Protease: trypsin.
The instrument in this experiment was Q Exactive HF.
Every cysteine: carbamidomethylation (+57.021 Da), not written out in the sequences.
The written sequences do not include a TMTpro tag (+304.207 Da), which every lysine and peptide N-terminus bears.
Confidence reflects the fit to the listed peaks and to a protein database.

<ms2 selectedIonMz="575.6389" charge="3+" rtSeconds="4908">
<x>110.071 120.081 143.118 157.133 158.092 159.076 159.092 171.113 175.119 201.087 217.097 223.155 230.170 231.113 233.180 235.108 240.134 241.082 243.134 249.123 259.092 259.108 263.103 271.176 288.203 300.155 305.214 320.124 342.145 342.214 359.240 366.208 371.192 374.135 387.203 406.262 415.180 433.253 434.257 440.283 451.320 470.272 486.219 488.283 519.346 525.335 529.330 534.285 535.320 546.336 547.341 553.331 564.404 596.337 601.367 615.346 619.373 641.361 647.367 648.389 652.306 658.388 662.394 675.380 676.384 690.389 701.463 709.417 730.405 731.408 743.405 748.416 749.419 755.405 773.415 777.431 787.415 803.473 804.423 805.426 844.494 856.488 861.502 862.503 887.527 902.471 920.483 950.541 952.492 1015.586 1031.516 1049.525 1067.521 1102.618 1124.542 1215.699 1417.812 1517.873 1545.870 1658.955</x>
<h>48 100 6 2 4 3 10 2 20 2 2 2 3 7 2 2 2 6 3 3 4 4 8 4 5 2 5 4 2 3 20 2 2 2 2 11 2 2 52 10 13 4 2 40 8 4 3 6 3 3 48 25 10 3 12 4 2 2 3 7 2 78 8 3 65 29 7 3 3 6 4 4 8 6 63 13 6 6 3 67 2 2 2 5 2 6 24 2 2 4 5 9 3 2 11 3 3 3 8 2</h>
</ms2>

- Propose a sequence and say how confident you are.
    EIEEFDGLEALR (almost certain)

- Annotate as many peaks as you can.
  175.119 (y1); 288.203 (y2); 359.240 (y3); 488.283 (y4); 601.367 (y5); 658.388 (y6); 773.415 (y7); 920.483 (y8); 1049.525 (y9); 434.257 (b1); 547.341 (b2); 676.384 (b3); 805.426 (b4); 952.492 (b5); 1067.521 (b6); 1124.542 (b7); 158.092 (y1-NH3); 271.176 (y2-NH3); 342.214 (y3-NH3); 470.272 (y4-H2O); 641.361 (y6-NH3); 755.405 (y7-H2O); 902.471 (y8-H2O); 1031.516 (y9-H2O); 529.330 (b2-H2O); 787.415 (b4-H2O); 406.262 (a1); 519.346 (a2); 648.389 (a3); 777.431 (a4); 143.118 (GL-CO internal); 171.113 (GL internal); 201.087 (EA internal); 235.108 (FD-CO internal); 241.082 (EE-H2O internal); 243.134 (IE internal); 259.092 (EE internal); 263.103 (FD internal); 300.155 (GLE internal); 320.124 (FDG internal); 371.192 (GLEA internal); 415.180 (DGLE internal); 120.081 (immonium F); 305.214 (cleaved tag)

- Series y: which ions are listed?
  y1, y2, y3, y4, y5, y6, y7, y8 and y9.

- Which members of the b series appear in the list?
  b1, b2, b3, b4, b5, b6 and b7.

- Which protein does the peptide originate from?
  Ran GTPase-activating protein 1 (Rangap1, A0A0G2K5R3), residues 92 to 103; it is shared, with other genes numbering 1.